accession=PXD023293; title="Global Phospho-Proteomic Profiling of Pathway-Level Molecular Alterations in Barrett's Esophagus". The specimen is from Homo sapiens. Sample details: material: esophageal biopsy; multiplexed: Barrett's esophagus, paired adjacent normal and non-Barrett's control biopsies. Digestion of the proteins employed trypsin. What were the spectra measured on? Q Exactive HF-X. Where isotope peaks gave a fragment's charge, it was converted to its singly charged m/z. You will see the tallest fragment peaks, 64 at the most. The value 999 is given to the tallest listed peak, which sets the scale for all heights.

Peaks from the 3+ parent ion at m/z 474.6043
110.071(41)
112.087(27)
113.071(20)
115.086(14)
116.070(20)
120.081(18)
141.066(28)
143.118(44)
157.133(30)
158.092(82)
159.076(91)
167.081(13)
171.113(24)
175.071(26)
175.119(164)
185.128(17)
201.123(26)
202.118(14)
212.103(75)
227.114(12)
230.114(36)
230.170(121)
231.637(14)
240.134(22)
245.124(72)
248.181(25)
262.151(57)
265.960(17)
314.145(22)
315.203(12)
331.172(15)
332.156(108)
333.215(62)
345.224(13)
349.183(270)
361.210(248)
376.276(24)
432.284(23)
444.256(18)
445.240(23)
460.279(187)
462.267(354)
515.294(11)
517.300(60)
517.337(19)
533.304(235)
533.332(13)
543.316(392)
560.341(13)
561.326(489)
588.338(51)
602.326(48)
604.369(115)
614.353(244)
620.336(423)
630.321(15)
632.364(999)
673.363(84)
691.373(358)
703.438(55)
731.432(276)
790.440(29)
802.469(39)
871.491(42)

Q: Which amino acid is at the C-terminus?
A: Residue: arginine (R).

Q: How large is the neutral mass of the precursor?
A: It is 1420.791 Da, since (m/z − 1.00728) × 3 gives that value.

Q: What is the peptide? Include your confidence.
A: (+229.16)-MVTAVASALSSR
Confidence: high

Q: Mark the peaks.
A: 112.087 = imm. R-NH3, 141.066 = int. AS-H2O, 143.118 = int. AV-CO, 157.133 = int. AL-CO, 158.092 = y1-NH3+, 159.076 = int. AS, 171.113 = int. AV, 175.071 = int. SS, 175.119 = y1+, 185.128 = int. AL, 201.123 = int. VT, 212.103 = int. ASA-H2O, 230.114 = int. ASA, 230.170 = whole tag, 231.637 = y4++, 245.124 = y2-NH3+, 262.151 = y2+, 331.172 = y3-H2O+, 332.156 = y3-NH3+, 333.215 = a1+, 349.183 = y3+, 361.210 = b1+, 432.284 = a2+, 444.256 = y4-H2O+, 445.240 = y4-NH3+, 460.279 = b2+, 462.267 = y4+, 515.294 = y5-H2O+, 533.304 = y5+, 533.332 = a3+, 543.316 = b3-H2O+, 561.326 = b3+, 602.326 = y6-H2O+, 604.369 = a4+, 614.353 = b4-H2O+, 620.336 = y6+, 632.364 = b4+, 673.363 = y7-H2O+, 691.373 = y7+, 703.438 = a5+, 731.432 = b5+, 790.440 = y8+, 802.469 = b6+, 871.491 = b7-H2O+

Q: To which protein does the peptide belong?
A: Hemoglobin subunit gamma-1 (HBG1, P69891), residues 134 to 145.